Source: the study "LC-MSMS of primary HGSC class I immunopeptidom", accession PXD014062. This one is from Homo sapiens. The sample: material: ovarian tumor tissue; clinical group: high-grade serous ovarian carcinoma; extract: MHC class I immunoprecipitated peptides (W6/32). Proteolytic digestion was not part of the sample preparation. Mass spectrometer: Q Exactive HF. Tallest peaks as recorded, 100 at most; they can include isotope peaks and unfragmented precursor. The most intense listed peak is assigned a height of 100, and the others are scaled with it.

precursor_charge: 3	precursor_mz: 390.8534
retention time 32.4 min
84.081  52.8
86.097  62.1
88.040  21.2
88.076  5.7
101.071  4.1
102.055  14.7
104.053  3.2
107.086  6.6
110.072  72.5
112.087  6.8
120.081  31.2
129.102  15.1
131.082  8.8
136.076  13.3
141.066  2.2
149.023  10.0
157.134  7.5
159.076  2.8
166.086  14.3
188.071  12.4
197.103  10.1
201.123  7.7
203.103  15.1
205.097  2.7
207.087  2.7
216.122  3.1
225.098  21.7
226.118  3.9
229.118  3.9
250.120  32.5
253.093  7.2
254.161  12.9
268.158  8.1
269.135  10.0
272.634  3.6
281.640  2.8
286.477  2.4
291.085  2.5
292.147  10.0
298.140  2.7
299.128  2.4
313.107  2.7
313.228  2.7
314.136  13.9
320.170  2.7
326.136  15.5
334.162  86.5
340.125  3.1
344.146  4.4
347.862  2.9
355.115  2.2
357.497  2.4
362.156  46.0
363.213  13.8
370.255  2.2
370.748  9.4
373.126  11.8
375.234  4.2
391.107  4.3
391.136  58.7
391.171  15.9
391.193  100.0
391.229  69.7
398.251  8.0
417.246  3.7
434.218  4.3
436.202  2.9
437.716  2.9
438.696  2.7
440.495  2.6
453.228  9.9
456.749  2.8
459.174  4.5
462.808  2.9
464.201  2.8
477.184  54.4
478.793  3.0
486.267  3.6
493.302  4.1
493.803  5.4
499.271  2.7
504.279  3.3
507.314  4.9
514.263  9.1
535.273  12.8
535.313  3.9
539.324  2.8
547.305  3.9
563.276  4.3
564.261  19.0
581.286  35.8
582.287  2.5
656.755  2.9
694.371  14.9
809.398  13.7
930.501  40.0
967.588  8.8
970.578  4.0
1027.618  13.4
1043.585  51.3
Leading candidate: HSHDLQRMF - secure
Molecular formula: C50H75N17O14S
Monoisotopic mass: 1169.5400 Da
Precursor error: -1.4 ppm
Share of listed intensity explained: 42%
Protein match: Nuclear autoantigen Sp-100 (SP100, P23497)
Protein's organism: Homo sapiens
Precursor neutral mass: 1169.538 Da
Stretches of unproven order: H1-S2
Fragment ions: 334.162 (a3), 110.072 (H immonium), 86.097 (L/I immonium), 477.184 (b4), 362.156 (b3), 581.286 (y4), 120.081 (F immonium), 225.098 (b2), 88.040 (D immonium), 564.261 (y4-NH3), 694.371 (y5), 166.086 (y1), 809.398 (y6), 197.103 (a2), 453.228 (y3), 398.251 (internal LQR), 201.123 (internal DL-CO), 253.093 (internal HD), 112.087 (R-NH3 immonium), 459.174 (b4-H2O), 344.146 (b3-H2O), 563.276 (y4-H2O), 101.071 (Q immonium), 229.118 (internal DL), 104.053 (M immonium), 340.125 (internal SHD), 437.716 (b7(2+)), 436.202 (y3-NH3), 207.087 (b2-H2O), 582.287 (y4 M+1)